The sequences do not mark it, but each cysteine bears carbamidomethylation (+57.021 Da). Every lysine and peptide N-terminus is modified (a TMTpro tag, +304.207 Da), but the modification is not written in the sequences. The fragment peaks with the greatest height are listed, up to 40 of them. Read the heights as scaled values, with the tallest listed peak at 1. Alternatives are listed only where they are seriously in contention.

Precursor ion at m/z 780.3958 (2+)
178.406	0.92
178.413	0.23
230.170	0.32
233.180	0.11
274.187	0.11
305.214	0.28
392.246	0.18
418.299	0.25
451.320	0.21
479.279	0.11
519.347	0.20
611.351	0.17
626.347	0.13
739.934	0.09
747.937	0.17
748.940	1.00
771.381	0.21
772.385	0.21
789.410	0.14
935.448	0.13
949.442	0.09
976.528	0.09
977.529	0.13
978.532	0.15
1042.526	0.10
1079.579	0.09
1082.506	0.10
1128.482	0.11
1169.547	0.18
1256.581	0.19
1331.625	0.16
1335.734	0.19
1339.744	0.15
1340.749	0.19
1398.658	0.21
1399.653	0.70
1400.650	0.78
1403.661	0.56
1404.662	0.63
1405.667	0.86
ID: SSFYCCK (probable)
Modifications: only the fixed ones | Error: +0.1 ppm | Intensity explained: 16% | Cleavages seen: 6 of 6 | Source protein: Egl nine homolog 1 (EGLN1, Q9GZT9) | Organism: Homo sapiens | Observed mass: 1558.777 Da | Residues the ladder does not order: none
Labelled peaks: 305.214 [whole tag], 392.246 [b1], 451.320 [y1], 479.279 [b2], 611.351 [y2], 626.347 [b3], 771.381 [y3], 772.385 [y3 13C], 789.410 [b4], 949.442 [b5]

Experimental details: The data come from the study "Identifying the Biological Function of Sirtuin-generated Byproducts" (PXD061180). The sample analysed here came from Homo sapiens. Sample conditions: strain: HCT116; material: cell lysate; extract: soluble fraction after 48-58 °C heat gradient; multiplexed treatments: water control, O-acetyl-ADP-ribose, ADP-ribose, nicotinamide, NAD, AMP (1 mM each). Protease: trypsin. Instrument: Orbitrap Fusion Lumos (fragmentation by HCD).